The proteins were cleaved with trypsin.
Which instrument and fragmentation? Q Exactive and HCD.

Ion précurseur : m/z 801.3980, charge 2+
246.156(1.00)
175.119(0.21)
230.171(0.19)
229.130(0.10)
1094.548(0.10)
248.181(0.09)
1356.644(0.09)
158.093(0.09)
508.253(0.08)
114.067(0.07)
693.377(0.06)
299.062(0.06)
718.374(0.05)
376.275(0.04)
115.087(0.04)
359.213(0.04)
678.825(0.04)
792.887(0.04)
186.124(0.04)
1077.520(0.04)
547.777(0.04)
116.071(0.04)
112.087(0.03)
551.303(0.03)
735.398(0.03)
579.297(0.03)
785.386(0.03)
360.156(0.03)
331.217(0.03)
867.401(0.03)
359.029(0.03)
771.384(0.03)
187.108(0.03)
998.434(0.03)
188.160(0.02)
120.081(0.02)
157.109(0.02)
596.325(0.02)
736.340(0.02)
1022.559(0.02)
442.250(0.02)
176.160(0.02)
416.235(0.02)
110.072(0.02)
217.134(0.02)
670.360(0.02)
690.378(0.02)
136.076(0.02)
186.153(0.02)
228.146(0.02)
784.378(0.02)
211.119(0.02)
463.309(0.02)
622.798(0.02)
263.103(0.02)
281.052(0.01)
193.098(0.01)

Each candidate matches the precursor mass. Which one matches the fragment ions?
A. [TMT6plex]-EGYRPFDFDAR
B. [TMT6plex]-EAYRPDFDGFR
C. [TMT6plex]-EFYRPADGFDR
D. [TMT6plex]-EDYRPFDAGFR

It is A, [TMT6plex]-EGYRPFDFDAR.

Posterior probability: 99%
Assignments: {"immonium R-NH3": 112.087, "immonium F": 120.081, "immonium Y": 136.076, "y1-H2O": 157.109, "y1-NH3": 158.093, "y1": 175.119, "y2-H2O": 228.146, "y2-NH3": 229.130, "tag ion": 230.171, "y2": 246.156, "internal-FD": 263.103, "a1": 331.217, "b1": 359.213, "internal-PFD": 360.156, "b2": 416.235, "y4": 508.253, "b7²⁺": 547.777, "a3": 551.303, "b3": 579.297, "b9²⁺": 678.825, "b4-NH3": 718.374, "b4": 735.398, "parent-NH3²⁺": 792.887, "y7": 867.401, "b7-NH3": 1077.520, "b7": 1094.548, "b9": 1356.644}